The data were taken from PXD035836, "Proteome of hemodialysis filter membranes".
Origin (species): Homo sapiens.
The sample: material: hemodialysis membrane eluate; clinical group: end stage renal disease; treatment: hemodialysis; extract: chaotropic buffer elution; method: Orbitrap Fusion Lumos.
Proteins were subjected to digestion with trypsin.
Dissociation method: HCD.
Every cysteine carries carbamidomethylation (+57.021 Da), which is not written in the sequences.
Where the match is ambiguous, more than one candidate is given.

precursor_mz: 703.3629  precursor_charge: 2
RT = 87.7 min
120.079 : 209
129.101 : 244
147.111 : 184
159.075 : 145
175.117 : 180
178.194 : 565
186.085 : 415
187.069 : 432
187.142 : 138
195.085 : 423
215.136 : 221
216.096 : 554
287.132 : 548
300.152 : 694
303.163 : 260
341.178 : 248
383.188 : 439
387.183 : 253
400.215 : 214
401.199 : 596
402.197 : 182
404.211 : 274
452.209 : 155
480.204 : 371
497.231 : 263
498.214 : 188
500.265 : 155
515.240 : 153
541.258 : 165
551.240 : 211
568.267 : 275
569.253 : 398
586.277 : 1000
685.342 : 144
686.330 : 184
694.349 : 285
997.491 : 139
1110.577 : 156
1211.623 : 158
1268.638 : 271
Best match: HGTLEDQLSHLR
Match confidence: 0.90
Mods: none; Chemical formula: C59H96N20O20; Explained intensity: 15%; Cleavages seen: 5 of 11; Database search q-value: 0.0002; From protein: Alpha-actinin-1 (ACTN1, P12814); Position in protein: 661-672; Peptide ends: one end was not made by the enzyme
Peak annotations: y1 175.12 | b2 195.09 | b10-NH3++ 551.24 | p-H2O++ 694.35 | y8 997.49 | y9 1110.58 | y10 1211.62 | y11 1268.64